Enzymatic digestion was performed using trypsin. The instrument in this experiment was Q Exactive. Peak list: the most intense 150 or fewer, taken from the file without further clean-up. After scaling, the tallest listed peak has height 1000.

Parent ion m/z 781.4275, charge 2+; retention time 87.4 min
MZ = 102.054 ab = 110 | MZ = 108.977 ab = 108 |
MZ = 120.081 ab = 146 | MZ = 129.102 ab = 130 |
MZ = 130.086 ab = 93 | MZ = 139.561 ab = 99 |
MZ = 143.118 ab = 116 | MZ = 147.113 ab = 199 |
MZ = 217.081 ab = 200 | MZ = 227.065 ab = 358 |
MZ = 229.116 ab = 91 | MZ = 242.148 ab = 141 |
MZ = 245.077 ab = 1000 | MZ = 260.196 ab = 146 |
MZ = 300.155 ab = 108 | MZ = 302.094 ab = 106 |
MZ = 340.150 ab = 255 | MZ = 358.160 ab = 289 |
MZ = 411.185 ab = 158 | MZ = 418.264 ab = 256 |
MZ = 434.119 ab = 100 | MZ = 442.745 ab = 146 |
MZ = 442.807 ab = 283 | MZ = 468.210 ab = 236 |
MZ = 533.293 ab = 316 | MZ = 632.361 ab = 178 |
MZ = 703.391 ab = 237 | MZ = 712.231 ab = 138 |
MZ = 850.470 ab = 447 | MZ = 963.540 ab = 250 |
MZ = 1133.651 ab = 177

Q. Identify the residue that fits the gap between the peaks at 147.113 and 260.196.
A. The residue mass of leucine or isoleucine (L/I) is 113.084, which matches the gap of 113.083.

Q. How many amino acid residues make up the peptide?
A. Residues: 15.

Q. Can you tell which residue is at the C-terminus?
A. Lysine (K)

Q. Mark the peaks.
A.
- a1, 102.054
- immonium F, 120.081
- y1-H2O, 129.102
- y1-NH3, 130.086
- y1, 147.113
- a2, 217.081
- b2-H2O, 227.065
- internal DL, 229.116
- internal LAG, 242.148
- b2, 245.077
- y2, 260.196
- internal DLA, 300.155
- b3-H2O, 340.150
- b3, 358.160
- b4-H2O, 411.185
- y4, 418.264
- b5-H2O, 468.210
- y5, 533.293
- y6, 632.361
- y7, 703.391
- y8, 850.470
- y9, 963.540
- y11, 1133.651

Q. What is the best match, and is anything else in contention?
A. EDLAGLIFAVDSAIK
Probability correct: 99%